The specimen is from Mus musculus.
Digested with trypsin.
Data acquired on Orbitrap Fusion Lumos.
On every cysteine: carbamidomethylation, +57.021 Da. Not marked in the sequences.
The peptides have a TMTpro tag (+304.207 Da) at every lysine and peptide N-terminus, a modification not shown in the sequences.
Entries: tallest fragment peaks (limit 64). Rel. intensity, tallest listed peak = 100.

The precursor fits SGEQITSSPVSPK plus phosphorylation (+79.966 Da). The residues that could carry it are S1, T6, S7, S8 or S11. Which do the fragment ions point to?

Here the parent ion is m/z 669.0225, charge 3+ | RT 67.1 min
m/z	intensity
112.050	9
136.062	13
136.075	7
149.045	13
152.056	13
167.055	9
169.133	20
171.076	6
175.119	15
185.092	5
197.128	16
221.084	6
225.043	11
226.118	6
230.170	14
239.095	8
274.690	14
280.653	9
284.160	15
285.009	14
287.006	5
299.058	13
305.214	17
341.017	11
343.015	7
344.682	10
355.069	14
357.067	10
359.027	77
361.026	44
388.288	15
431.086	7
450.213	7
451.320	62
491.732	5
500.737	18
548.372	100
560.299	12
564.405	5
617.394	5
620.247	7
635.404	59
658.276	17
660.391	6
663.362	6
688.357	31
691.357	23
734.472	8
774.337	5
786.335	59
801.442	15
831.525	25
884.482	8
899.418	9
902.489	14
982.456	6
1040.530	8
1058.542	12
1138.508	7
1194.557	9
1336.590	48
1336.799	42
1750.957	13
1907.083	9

The modification sits at S1, so the peptide is S(ph)GEQITSSPVSPK. For b3 at 658.276, b4 at 786.335 and b5 at 899.418, S1 gives a match and placement on T6 gives none. The assignment to S1 agrees with b3 at 658.276, b4 at 786.335 and b5 at 899.418, while the assignment to S7 does not. It is S1, and not S8, that fits b3 at 658.276, b4 at 786.335 and b5 at 899.418.

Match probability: 0.99
Peaks accounted for:
- y1 +K, 451.32
- y2 +P, 548.37
- y2++, 274.69
- y3 +S, 635.40
- y4 +V, 734.47
- y5 +P, 831.53
- b3 +S(ph)GE, 658.28
- b4 +Q, 786.34
- b5 +I, 899.42
- y3-H2O, 617.39
- b3-H3PO4, 560.30
- b4-H3PO4, 688.36
- b5-H3PO4, 801.44
- b6-H3PO4, 902.49
- b6-H2O, 982.46
- internal SPV, 284.16
- tag ion, 305.21